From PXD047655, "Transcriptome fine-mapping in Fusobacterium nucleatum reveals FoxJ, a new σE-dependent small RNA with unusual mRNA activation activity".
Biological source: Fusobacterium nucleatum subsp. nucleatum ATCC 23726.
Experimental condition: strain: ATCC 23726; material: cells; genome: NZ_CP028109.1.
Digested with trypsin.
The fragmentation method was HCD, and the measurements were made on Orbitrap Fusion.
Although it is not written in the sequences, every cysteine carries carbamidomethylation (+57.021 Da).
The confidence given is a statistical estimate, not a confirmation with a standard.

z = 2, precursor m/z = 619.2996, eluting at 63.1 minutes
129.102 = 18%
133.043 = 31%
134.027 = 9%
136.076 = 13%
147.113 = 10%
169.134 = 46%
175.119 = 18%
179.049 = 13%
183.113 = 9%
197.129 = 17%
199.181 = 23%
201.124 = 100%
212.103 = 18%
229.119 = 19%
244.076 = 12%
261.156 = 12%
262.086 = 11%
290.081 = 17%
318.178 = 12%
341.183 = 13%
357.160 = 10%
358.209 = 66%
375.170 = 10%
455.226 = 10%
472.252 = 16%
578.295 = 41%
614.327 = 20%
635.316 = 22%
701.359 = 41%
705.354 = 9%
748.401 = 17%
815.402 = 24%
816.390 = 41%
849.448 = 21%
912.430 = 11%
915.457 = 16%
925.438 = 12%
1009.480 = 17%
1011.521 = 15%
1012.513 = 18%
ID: DICTIYNPNK (firm)
Modified residues: only the fixed ones
Chemical formula: C53H84N14O18S
Monoisotopic mass: 1236.5809 Da
Cleavages seen: 8 of 9
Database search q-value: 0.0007
Taxon: Fusobacterium nucleatum
Measured neutral mass: 1236.585 Da
Order taken from the database: D1-I2
Fragment assignments:
201.124,a2
358.209,y3
133.043,immonium C(cam)
635.316,y5
849.448,y7
229.119,b2
129.102,y1-H2O
1009.480,y8
748.401,y6
472.252,y4
136.076,immonium Y
341.183,y3-NH3
261.156,y2
455.226,y4-NH3
147.113,y1
357.160,internal ICT-H2O
375.170,internal ICT